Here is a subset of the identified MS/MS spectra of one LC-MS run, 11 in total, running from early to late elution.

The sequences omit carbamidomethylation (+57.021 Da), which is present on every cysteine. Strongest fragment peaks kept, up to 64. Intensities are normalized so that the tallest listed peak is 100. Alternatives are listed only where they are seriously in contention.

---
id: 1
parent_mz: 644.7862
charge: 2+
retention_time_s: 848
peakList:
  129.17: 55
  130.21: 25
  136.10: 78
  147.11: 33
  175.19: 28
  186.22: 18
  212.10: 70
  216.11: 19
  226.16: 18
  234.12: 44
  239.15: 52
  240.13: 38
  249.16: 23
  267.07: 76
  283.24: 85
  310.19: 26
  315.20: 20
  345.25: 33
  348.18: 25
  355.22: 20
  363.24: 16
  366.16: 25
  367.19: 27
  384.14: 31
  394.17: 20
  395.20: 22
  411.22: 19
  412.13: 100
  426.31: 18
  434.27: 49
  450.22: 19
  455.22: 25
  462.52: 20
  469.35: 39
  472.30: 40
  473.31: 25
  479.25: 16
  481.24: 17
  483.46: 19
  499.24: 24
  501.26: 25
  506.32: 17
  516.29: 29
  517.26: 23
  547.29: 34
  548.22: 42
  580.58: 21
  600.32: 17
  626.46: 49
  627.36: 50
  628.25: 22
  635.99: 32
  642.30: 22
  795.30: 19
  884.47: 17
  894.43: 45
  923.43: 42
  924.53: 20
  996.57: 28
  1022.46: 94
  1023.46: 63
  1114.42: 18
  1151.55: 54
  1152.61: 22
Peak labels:
147.11 y1 +K
479.25 y4 +NSM
923.43 y8
1022.46 y9 +V
1151.55 y10 +E
267.07 b2 +HE
366.16 b3 +V
506.32 b9 2+
129.17 y1-H2O
249.16 b2-H2O
239.15 a2
395.20 a4
1114.42 a10
348.18 b3-H2O or y3-NH3
635.99 p-H2O 2+
924.53 y8 M+1
1023.46 y9 M+1
1152.61 y10 M+1
Likeliest peptide: HEVGHIDNSMK plus a sodium ion in place of a proton (+21.982 Da), site not determined
Confidence: very likely, 90%
Competing matches: nothing close
Species: Homo sapiens

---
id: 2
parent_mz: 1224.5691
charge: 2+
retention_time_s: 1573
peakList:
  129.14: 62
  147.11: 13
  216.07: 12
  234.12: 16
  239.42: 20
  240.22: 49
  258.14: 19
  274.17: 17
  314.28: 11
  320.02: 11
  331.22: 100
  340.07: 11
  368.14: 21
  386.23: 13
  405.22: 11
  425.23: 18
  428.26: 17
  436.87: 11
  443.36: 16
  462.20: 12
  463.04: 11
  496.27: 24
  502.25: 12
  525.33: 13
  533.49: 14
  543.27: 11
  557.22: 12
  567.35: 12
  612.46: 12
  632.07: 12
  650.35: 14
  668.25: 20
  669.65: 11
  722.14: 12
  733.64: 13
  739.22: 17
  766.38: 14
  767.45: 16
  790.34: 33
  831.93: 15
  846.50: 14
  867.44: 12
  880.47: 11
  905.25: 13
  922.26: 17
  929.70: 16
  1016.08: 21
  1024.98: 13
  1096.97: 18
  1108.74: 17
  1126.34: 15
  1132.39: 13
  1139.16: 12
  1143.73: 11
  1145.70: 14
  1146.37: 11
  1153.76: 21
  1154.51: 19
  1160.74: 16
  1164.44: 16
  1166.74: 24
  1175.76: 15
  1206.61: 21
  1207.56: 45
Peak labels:
147.11 y1 +K
234.12 y2 +S
331.22 y3 +P
533.49 y5 +SD
790.34 y8 +GSL
905.25 y9 +N[Deamidated]
386.23 b3 +QQE
129.14 y1-H2O
216.07 y2-H2O
428.26 y4-H2O
240.22 b2-NH3
368.14 b3-H2O
496.27 b4-H2O
Likeliest peptide: QQEKPEGAETTAATTN[Deamidated]GSLSDPSK
Confidence: very likely, 85%
Competing matches: nothing close
Chemical formula: C99H162N28O44; Backbone bonds with an ion: 7 of 23; Species: Homo sapiens

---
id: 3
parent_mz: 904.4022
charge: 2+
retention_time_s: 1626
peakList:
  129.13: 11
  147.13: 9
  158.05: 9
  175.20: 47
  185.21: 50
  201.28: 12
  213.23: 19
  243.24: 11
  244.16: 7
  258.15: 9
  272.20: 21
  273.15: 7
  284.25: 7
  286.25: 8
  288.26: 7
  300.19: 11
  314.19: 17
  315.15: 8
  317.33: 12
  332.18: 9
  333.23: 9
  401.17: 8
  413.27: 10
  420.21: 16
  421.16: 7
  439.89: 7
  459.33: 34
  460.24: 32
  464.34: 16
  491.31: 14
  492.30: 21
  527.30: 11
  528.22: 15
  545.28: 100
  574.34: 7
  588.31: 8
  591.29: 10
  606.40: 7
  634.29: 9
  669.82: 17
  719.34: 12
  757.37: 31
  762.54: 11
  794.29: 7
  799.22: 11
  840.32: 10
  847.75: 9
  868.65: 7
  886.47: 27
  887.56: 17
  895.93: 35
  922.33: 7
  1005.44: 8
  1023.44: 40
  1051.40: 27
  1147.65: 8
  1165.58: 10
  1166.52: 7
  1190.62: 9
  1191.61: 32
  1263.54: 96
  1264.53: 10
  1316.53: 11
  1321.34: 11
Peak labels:
175.20 y1 +R
545.28 y5
757.37 y7 +PD
886.47 y8 +E
1316.53 y12
213.23 b2 +LV
284.25 b3 +A
492.30 b5 +GE[Cation:Na]
922.33 b9
1051.40 b10 +E
1263.54 b12 +PD
158.05 y1-NH3
286.25 y2-NH3
527.30 y5-H2O
528.22 y5-NH3
185.21 a2
464.34 a5
887.56 y8 M+1
1264.53 b12 M+1
Likeliest peptide: LVAGEMGQNEPDQGGQR, carrying a sodium ion in place of a proton (+21.982 Da) at an undetermined site
Confidence: very likely, 90%
Competing matches: nothing close
Species: Homo sapiens

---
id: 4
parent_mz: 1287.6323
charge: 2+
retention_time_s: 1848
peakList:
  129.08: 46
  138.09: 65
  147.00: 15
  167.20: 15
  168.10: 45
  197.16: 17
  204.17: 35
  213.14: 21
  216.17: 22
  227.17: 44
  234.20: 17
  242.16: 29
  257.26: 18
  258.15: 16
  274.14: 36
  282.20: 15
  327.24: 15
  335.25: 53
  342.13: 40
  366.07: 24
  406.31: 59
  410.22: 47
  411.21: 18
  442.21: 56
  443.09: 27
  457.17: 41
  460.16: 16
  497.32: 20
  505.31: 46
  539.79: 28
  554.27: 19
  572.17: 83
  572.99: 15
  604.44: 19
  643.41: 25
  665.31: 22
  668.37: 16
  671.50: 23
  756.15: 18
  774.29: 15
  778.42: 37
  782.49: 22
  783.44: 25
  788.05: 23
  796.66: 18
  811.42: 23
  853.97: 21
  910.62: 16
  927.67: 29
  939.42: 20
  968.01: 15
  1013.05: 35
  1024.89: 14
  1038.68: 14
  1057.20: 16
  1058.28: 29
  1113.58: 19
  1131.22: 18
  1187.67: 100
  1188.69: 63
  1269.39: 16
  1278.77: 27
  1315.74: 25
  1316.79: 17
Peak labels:
147.00 y1 +K
234.20 y2 +S
335.25 y3 +T
406.31 y4 +A
505.31 y5 +V
604.44 y6 +V
778.42 y8 +SS
1187.67 y12
1315.74 y13 +K
258.15 b2 +QE
460.16 b4 +SD
129.08 y1-H2O
216.17 y2-H2O
442.21 b4-H2O
1188.69 y12 M+1
1316.79 y13 M+1
Likeliest peptide: QESDPEDDDVKKPALQSSVVATSK at M+1
Confidence: very likely, 90%
Competing matches: nothing close
Chemical formula: C107H177N29O44; Backbone bonds with an ion: 11 of 23; Species: Homo sapiens

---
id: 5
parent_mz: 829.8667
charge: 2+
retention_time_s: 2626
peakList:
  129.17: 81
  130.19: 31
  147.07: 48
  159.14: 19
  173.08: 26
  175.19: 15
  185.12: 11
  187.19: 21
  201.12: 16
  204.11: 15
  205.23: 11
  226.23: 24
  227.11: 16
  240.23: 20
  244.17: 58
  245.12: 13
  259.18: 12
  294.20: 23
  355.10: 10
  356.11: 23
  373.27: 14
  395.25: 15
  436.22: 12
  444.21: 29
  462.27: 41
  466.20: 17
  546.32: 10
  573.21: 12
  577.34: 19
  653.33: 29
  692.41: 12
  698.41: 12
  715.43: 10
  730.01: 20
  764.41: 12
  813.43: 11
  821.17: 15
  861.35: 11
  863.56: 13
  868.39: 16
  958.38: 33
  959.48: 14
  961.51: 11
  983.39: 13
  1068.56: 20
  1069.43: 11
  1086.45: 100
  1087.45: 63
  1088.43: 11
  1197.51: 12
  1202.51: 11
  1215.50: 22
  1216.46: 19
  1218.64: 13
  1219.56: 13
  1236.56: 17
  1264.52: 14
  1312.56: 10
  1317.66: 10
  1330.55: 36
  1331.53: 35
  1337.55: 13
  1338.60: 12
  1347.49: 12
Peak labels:
147.07 y1 +K
294.20 y2 +F
395.25 y3 +T
861.35 y6 +WE[Cation:Na]E
1086.45 y9 +PGA
1215.50 y10 +E
1330.55 y11 +D
730.01 y12 2+ +K
201.12 b2 +AE
444.21 b4 +KD
573.21 b5 +E
1264.52 b11
129.17 y1-H2O
1197.51 y10-H2O
1312.56 y11-H2O
653.33 b6-NH3
1347.49 b12-H2O
173.08 a2
1337.55 a12
159.14 W immonium
1087.45 y9 M+1
1216.46 y10 M+1
1331.53 y11 M+1
Likeliest peptide: AEKDEPGAWEETFK + a sodium ion in place of a proton (+21.982 Da) (site open)
Confidence: very likely, 90%
Competing matches: nothing close
Species: Homo sapiens

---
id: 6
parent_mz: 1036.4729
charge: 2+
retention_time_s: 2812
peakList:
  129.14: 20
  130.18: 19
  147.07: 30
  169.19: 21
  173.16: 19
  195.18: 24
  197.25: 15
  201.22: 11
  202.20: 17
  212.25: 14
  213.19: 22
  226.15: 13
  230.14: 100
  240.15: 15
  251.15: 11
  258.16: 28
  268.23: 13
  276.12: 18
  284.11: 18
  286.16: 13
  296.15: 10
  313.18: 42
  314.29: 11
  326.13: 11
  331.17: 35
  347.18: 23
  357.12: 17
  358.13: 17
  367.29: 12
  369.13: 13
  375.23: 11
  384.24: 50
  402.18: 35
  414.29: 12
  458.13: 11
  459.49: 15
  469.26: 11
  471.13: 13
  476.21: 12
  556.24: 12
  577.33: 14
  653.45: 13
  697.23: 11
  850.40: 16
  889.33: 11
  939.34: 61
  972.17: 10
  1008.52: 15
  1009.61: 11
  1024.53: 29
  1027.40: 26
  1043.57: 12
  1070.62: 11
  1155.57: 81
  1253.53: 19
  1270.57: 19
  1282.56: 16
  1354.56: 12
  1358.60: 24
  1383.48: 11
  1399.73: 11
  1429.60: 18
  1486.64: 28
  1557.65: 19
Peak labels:
147.07 y1 +K
276.12 y2 +E
347.18 y3 +A
476.21 y4 +E
577.33 y5 +T
1270.57 y11
1399.73 y12 +E
1486.64 y13 +S
1557.65 y14 +A
230.14 b2 +TQ
331.17 b3 +T
402.18 b4 +A
939.34 b9
129.14 y1-H2O
258.16 y2-H2O
458.13 y4-H2O
213.19 b2-NH3
313.18 b3-H2O
384.24 b4-H2O
202.20 a2
1354.56 a13
1253.53 y11-NH3 or a12
1027.40 p-H2O 2+
Likeliest peptide: TQTAIASEDMPNTLTEAEK with a sodium ion in place of a proton (+21.982 Da); the site is not settled
Confidence: very likely, 90%
Competing matches: nothing close
Species: Homo sapiens

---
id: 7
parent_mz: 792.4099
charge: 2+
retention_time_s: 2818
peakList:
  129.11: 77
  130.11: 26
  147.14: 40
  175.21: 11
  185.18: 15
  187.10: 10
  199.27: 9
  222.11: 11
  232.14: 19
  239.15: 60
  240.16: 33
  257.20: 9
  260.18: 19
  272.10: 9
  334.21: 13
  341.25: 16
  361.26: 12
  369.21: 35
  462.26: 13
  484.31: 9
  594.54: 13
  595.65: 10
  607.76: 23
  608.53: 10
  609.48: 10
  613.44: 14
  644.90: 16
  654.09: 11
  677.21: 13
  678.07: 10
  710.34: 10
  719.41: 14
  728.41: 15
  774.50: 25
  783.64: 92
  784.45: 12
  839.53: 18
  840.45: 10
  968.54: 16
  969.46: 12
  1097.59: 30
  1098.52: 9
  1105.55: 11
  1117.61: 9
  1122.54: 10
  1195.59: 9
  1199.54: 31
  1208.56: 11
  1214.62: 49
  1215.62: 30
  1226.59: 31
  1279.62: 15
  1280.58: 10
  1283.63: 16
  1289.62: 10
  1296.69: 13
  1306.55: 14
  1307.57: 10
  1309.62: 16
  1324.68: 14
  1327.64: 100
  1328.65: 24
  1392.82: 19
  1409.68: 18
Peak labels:
147.14 y1 +K
260.18 y2 +L
361.26 y3 +T
462.26 y4 +T
613.44 y5 +E[Cation:Na]
839.53 y7 +LL
968.54 y8 +E
1097.59 y9 +E
1226.59 y10 +E
1327.64 y11 +T
257.20 b2 +QK
1122.54 b9
1324.68 b11 +TT
129.11 y1-H2O
1208.56 y10-H2O
1309.62 y11-H2O
239.15 b2-H2O
341.25 b3-NH3
1105.55 b9-NH3
1306.55 b11-H2O
1195.59 a10
1296.69 a11
1409.68 a12
719.41 b12 2+ or y12-H2O 2+
728.41 y12 2+ or b6-NH3
783.64 p-H2O 2+
969.46 y8 M+1
1098.52 y9 M+1
1328.65 y11 M+1
Likeliest peptide: QKTEEELLETTLK with a sodium ion in place of a proton (+21.982 Da) (unlocalised)
Confidence: very likely, 90%
Competing matches: nothing close
Species: Homo sapiens

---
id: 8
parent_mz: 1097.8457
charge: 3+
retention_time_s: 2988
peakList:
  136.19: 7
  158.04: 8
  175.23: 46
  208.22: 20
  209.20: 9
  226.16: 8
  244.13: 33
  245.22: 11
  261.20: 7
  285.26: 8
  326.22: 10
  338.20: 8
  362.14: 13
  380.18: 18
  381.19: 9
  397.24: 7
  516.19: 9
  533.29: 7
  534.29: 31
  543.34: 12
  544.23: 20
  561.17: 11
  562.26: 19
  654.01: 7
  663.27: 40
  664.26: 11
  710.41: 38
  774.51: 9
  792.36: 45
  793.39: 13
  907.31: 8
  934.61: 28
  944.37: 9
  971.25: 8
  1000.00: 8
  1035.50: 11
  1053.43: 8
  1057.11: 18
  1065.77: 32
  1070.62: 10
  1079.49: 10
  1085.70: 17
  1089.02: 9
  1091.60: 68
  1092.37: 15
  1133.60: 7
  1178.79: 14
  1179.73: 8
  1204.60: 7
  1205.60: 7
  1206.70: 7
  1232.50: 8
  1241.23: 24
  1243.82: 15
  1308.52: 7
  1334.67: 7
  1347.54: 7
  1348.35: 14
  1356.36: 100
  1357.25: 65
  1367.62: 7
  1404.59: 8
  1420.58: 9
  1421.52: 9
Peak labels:
175.23 y1 +R
663.27 y5
792.36 y6 +E
907.31 y7 +D
1133.60 y9 +LL
1204.60 y10 +A
1178.79 y19 2+
1356.36 y22 2+ +PEE
226.16 b2 +QP
1035.50 b9
158.04 y1-NH3
774.51 y6-H2O
208.22 b2-H2O
338.20 b3-NH3
561.17 b5-H2O
562.26 b5-NH3
1404.59 b12-H2O
934.61 y15 2+ or b8
1091.60 p-H2O 3+
136.19 Y immonium
664.26 y5 M+1
793.39 y6 M+1
1205.60 y10 M+1
Likeliest peptide: QPESHPEETEEELREHQALLDEPYLDR at M+2
Confidence: very likely, 90%
Competing matches: nothing close
Chemical formula: C140H213N39O53; Backbone bonds with an ion: 10 of 26; Species: Homo sapiens

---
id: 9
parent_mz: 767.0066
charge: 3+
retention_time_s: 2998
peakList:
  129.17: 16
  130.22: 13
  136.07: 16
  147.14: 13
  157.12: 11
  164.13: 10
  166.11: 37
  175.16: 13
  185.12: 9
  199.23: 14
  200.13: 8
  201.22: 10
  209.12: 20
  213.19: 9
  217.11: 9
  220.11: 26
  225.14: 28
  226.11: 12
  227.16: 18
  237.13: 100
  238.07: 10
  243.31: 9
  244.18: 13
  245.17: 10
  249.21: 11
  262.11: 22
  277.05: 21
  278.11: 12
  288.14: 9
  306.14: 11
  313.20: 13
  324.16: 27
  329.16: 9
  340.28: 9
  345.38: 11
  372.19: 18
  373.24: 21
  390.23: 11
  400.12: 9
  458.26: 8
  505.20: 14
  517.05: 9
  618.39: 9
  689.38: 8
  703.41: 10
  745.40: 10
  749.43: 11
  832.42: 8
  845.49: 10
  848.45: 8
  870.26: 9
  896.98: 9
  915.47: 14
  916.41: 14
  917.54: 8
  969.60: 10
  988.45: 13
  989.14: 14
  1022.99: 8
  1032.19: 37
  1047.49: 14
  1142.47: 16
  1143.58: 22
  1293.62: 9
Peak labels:
147.14 y1 +K
262.11 y2 +D
390.23 y3 +Q
505.20 y4 +D
618.39 y5 +I
870.26 y7 +TE[Cation:Na]
988.45 y17 2+
1032.19 y18 2+ +S
237.13 b2 +VH
324.16 b3 +S
749.43 b8
372.19 y3-H2O
1022.99 y18-H2O 2+
306.14 b3-H2O
209.12 a2
136.07 Y immonium
Likeliest peptide: VHSPSGALEECYVTEIDQDK with a sodium ion in place of a proton (+21.982 Da); the site is not settled
Confidence: very likely, 90%
Competing matches: nothing close
Species: Homo sapiens

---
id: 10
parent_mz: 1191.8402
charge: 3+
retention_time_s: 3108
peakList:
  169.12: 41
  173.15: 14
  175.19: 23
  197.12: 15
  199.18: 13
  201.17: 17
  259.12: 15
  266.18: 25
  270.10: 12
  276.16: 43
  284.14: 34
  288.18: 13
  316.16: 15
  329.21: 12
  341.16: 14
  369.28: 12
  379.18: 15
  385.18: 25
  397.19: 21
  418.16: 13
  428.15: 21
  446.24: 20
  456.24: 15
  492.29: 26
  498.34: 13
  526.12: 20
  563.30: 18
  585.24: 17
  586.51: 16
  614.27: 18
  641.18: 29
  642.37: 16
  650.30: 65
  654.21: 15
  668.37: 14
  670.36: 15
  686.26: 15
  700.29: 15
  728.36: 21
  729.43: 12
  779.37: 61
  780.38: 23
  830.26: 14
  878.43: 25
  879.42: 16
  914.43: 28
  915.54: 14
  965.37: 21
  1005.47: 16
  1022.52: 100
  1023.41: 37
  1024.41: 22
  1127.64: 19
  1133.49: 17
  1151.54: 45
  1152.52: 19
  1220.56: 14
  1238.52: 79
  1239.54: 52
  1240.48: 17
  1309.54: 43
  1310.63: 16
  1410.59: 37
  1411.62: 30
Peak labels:
175.19 y1 +R
276.16 y2 +T
492.29 y4 +SE
563.30 y5 +A
650.30 y6 +S
779.37 y7 +E
878.43 y8 +V
965.37 y9 +S
1022.52 y10 +G
1151.54 y11 +E
1238.52 y12 +S
1309.54 y13 +A
1410.59 y14 +T
316.16 b3 +SMP
259.12 y2-NH3
1005.47 y10-NH3
1133.49 y11-H2O
201.17 b2-H2O
397.19 b4-H2O
288.18 a3
1220.56 y24 2+ or y12-H2O
780.38 y7 M+1
879.42 y8 M+1
1023.41 y10 M+1
1152.52 y11 M+1
1239.54 y12 M+1
1310.63 y13 M+1
1411.62 y14 M+1
Likeliest peptide: SMPVSLEDSGEPTSCPATDAETASEGSVESASETR at M+2
Confidence: very likely, 90%
Competing matches: nothing close
Chemical formula: C141H227N39O65S2; Backbone bonds with an ion: 14 of 34; Species: Homo sapiens

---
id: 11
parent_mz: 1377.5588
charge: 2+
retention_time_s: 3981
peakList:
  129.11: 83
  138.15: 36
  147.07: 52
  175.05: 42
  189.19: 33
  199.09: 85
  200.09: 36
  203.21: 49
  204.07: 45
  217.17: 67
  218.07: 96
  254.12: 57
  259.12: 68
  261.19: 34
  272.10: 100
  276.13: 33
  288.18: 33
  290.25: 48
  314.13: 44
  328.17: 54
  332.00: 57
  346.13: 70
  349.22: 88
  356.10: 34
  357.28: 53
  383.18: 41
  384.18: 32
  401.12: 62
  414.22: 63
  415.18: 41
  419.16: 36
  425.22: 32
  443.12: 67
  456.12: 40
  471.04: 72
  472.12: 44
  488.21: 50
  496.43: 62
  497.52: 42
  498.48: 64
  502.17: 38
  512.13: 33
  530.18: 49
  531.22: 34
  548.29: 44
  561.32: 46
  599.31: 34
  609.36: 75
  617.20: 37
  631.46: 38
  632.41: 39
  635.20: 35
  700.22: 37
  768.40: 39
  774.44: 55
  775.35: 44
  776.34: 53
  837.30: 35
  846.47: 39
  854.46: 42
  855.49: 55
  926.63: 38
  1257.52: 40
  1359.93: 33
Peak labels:
147.07 y1 +K
218.07 y2 +A
349.22 y3 +M
496.43 y4 +F
609.36 y5 +L
854.46 y8 +SSA
203.21 b2 +DS
290.25 b3 +S
419.16 b4 +E
548.29 b5 +E
635.20 b6 +S
837.30 b8 +DS
129.11 y1-H2O
272.10 b3-H2O
401.12 b4-H2O
530.18 b5-H2O
617.20 b6-H2O
175.05 a2
Likeliest peptide: DSSEESDSSEESDIDSEASSALFMAK at M+1
Confidence: very likely, 90%
Competing matches: nothing close
Chemical formula: C109H169N27O54S; Backbone bonds with an ion: 12 of 25; Species: Homo sapiens

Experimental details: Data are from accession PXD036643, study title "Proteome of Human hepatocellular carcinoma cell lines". The sample originates from Homo sapiens. Proteomic profiling of nine commonly used hepatocellular carcinoma cell lines, with each cell line's digest fractionated by high-pH reversed-phase chromatography into six fractions and analysed by data-dependent LC-MS/MS. The aim is a proteome overview of the cell lines and a spectral library for DIA quantification. The runs here are the six fractions of one replicate of the HCCLM3 cell line. The protease used was trypsin. Instrument and fragmentation method: Q Exactive HF, HCD. Fragment m/z values are accurate only to about 0.5.